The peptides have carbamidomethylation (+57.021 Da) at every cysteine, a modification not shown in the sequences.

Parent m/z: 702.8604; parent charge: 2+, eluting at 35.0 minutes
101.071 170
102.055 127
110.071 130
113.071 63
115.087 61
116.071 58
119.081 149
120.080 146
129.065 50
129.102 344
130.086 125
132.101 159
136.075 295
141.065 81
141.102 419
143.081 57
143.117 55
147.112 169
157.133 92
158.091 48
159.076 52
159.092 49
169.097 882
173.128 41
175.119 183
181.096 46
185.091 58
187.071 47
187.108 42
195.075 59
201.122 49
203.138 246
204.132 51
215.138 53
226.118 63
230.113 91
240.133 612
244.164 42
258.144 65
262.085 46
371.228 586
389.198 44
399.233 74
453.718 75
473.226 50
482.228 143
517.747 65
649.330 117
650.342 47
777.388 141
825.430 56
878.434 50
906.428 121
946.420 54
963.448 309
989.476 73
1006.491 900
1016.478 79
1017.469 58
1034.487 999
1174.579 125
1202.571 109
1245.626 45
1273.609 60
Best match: RIESYQEGAPAAI
Confidence: 99%
Modifications: none
Theoretical neutral mass: 1403.7045 Da
Precursor error: +1.2 ppm
Matched intensity: 75%
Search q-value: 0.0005
Organism: Phaeodactylum tricornutum
Ions assigned: 132.101 y1, 203.138 y2, 371.228 y4, 1006.491 y10, 399.233 b3, 649.330 b5, 777.388 b6, 389.198 b6(2+), 906.428 b7, 453.718 b7(2+), 963.448 b8, 482.228 b8(2+), 1034.487 b9, 517.747 b9(2+), 1202.571 b11, 1273.609 b12, 946.420 b8-NH3, 473.226 b8-H2O(2+), 1016.478 b9-H2O, 1017.469 b9-NH3, 878.434 a7, 1174.579 a11, 1245.626 a12, 115.087 int. AA-CO, 129.065 int. GA, 141.102 int. AP-CO, 143.081 int. AA, 159.076 int. EG-CO, 169.097 int. AP, 187.071 int. EG, 226.118 int. GAP, 240.133 int. APA, 101.071 immonium Q, 102.055 immonium E, 136.075 immonium Y

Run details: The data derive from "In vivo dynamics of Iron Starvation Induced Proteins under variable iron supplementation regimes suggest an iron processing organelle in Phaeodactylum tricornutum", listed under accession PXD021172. Organism: Phaeodactylum tricornutum. Sample details: material: cells. The enzyme used for digestion was trypsin. Data were collected on Q Exactive Plus.